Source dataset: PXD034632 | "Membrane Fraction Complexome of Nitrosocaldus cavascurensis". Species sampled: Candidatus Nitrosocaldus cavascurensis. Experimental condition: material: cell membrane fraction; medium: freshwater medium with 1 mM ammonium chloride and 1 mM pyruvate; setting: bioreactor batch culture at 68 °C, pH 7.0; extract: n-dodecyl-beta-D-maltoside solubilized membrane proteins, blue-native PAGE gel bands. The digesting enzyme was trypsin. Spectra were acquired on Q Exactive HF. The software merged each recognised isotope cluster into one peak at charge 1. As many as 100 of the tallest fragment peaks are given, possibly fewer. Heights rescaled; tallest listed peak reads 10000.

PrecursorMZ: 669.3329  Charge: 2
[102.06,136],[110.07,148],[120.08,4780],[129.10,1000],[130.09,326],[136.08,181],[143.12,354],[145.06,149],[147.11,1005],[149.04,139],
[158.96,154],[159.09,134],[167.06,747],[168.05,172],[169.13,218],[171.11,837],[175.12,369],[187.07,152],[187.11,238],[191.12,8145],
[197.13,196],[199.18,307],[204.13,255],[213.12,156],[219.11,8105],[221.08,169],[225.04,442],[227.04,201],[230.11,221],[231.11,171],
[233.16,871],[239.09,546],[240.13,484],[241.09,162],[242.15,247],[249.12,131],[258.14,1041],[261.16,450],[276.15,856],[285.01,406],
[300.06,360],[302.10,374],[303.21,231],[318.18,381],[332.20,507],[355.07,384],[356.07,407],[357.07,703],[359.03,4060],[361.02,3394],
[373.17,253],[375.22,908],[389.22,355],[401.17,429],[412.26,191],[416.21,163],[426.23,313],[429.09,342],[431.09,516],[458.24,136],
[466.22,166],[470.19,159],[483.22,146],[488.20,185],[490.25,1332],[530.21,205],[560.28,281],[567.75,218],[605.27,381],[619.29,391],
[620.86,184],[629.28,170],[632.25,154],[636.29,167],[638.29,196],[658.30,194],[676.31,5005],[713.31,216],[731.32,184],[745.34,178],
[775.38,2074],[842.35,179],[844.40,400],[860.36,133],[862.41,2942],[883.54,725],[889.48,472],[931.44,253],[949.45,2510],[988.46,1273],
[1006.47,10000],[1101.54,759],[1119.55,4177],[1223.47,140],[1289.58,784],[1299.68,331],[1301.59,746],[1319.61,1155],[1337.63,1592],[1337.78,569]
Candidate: AFLGSSVGEDVEK
Confidence: very high, 99%
Monoisotopic mass: 1336.6511 Da | Intensity explained: 70% | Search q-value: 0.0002 | Protein: DUF4145 domain-containing protein (NCAV_1021, A0A2K5ARB9) | Order not shown by the fragments: A1-F2
Marked peaks:
1006.47: y10
191.12: a2
219.11: b2
676.31: y6
120.08: imm F
1119.55: y11
862.41: y8
949.45: y9
775.38: y7
490.25: y4
988.46: y10-18
258.14: y2-18
147.11: y1
129.10: y1-18
375.22: y3
233.16: FL-28 internal
276.15: y2
171.11: LG internal
1101.54: y11-18
332.20: b3
261.16: FL internal
401.17: VGED internal
844.40: y8-18
619.29: y5
318.18: FLG internal
302.10: GED internal
389.22: b4
143.12: LG-28 internal
130.09: y1-17
560.28: y11^2
373.17: SVGE internal
931.44: y9-18
187.11: SV internal
658.30: y6-18
466.22: y9-18^2
187.07: GE internal
145.06: GS internal
458.24: b5-18
102.06: imm E